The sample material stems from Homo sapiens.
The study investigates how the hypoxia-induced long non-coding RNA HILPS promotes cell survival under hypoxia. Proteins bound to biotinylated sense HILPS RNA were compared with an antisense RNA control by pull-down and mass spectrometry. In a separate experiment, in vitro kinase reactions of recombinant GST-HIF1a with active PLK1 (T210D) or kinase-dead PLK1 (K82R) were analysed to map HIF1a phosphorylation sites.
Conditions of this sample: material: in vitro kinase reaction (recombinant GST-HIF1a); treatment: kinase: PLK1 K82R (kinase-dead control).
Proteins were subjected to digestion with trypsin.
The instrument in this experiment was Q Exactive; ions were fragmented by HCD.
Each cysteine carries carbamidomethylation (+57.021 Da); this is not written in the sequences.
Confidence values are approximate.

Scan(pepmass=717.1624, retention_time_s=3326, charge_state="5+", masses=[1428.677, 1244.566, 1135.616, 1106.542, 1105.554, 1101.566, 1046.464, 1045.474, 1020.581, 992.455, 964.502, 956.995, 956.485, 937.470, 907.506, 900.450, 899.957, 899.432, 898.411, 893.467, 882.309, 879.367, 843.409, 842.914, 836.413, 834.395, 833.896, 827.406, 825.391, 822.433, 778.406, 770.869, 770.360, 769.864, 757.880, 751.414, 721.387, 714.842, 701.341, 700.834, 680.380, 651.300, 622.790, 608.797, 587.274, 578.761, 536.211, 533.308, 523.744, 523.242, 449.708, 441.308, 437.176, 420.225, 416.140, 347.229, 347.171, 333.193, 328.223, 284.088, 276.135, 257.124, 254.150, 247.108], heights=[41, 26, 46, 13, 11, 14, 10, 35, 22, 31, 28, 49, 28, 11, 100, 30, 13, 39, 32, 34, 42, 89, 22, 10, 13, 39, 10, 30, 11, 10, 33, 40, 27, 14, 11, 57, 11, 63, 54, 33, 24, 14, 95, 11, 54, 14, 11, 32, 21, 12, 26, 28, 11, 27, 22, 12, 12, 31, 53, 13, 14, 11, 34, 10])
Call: KMEHDGSLFQAVGIGTLLQQPDDHAATTSLSWK - almost certain, 99%
Modified residues: none; Molecular formula: C157H245N43O51S; Calculated monoisotopic mass: 3580.7620 Da; Bonds covered: 17 of 32; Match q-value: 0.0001; Protein: Hypoxia-inducible factor 1-alpha (HIF1A, Q16665); Location: 721-753; Measured neutral mass: 3580.776 Da; Order not shown by the fragments: K1-L8, V12-G13, I14-T16, L18-Q20, P21-D22, T28-S29, W32-K33
Identified fragments:
- 257.12: int QQ
- 276.14: int FQ
- 328.22: int TLL
- 333.19: y2
- 347.17: int FQA
- 420.23: y3
- 449.71: b8(2+)
- 523.24: b9(2+)
- 533.31: y4
- 536.21: int PDDHA
- 578.76: b10-17(2+)
- 587.27: b10(2+)
- 608.80: y11(2+)
- 622.79: b11(2+)
- 700.83: b13(2+)
- 701.34: b13(2+) 13C
- 714.84: y13(2+)
- 721.39: y6
- 769.86: y14-18(2+)
- 770.36: y14-17(2+)
- 822.43: y7
- 827.41: b16-18(2+)
- 833.90: y15-18(2+)
- 834.40: y15-17(2+)
- 836.41: b16(2+)
- 893.47: y8
- 898.41: b8
- 899.43: y16(2+)
- 964.50: y9
- 1045.47: b9
- 1101.57: y10
- 1244.57: b11
- 1428.68: y13